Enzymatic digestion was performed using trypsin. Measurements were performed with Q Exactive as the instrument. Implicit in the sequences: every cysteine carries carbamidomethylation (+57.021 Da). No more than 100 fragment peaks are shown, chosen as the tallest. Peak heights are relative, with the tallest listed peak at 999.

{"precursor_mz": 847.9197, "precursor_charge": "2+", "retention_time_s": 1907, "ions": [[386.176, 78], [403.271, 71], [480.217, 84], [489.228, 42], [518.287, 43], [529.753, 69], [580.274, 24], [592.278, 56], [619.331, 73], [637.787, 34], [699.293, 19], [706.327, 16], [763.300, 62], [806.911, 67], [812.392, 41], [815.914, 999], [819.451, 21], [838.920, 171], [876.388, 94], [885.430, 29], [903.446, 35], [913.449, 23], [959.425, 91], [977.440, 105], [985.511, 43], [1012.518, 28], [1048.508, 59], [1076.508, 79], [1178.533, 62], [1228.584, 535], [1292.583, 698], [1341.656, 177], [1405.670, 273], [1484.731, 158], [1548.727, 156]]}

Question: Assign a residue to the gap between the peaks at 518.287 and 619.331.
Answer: They sit 101.044 apart, and that matches threonine (T) (residue mass 101.048).

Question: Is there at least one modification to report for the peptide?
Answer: Yes, the peptide carries oxidation on M5 and methylation on E13.

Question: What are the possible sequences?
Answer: RNDTM[Oxidation]ELTVTDIE[Methyl]K
Match confidence: 90%
Next best: none

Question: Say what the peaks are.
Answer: 386.18 (b3), 480.22 (b8-H2O²⁺), 489.23 (b8²⁺), 518.29 (y4), 529.75 (b9-H2O²⁺), 580.27 (b10-H2O²⁺), 619.33 (y5), 637.79 (b11-H2O²⁺), 763.30 (b6), 812.39 (b7-CH4SO), 819.45 (y7), 838.92 (precursor-H2O²⁺), 876.39 (b7), 959.43 (b8-H2O), 977.44 (b8), 1048.51 (a9), 1076.51 (b9), 1228.58 (b11-CH4SO), 1292.58 (b11), 1405.67 (b12), 1484.73 (b13-CH4SO), 1548.73 (b13)

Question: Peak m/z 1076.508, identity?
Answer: m/z 1076.508, ion b9, the first 9 residues (RNDTMELTV), charge 1+.